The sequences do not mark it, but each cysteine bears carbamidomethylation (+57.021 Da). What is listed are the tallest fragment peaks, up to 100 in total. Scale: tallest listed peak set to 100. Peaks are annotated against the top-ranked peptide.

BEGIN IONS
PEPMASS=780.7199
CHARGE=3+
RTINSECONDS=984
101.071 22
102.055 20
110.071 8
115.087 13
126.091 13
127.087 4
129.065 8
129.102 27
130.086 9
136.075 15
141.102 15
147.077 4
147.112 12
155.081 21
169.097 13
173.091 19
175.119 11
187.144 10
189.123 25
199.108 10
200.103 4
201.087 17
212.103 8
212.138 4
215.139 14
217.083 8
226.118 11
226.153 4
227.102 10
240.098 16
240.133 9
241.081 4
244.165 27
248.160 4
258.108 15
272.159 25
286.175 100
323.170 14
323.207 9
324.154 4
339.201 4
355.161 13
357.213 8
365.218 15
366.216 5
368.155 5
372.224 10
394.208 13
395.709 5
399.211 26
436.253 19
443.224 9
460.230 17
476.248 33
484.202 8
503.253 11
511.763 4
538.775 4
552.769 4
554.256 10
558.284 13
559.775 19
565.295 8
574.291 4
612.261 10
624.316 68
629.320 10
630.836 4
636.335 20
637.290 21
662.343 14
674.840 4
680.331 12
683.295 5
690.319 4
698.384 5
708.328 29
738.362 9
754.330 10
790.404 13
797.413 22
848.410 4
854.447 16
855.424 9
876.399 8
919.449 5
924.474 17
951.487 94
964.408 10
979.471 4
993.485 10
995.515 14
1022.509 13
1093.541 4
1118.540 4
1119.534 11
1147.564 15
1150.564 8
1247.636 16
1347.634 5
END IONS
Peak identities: 951.487 y11+, 476.248 y11++, 244.165 y2+, 129.102 y1-H2O+, 399.211 y9++, 101.071 immonium Q, 797.413 y9+, 636.335 b6+, 102.055 immonium E, 240.098 GEA-H2O internal, 854.447 y10+, 258.108 GEA internal, 323.170 APGP internal, 394.208 PGPAA internal, 1022.509 y12+, 355.161 PEQ internal, 558.284 y6+, 147.112 y1+, 226.118 APG internal, 503.253 y12-NH3++, 1119.534 b10+, 612.261 PEQEQ internal, 629.320 y7+, 130.086 y1-NH3+, 240.133 AAP internal, 323.207 PPK internal, 484.202 PEQE internal, 565.295 b5+, 683.295 PEQEQA internal, 511.763 y12++, 538.775 y13-NH3++, 226.153 y2-H2O+, 200.103 AAG internal, 324.154 EPP internal
Best hit: (ac)-AEPPKAPEQEQAAPGPAAGGEAPK (80%); AEPPK(ac)APEQEQAAPGPAAGGEAPK (10%)
The fragments leave the site open.
Source protein: Brain acid soluble protein 1 (BASP1, P80723)
Residues: 98-121

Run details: Organism(s): Homo sapiens. Peptides were produced with trypsin as the protease. Fragmentation used: HCD.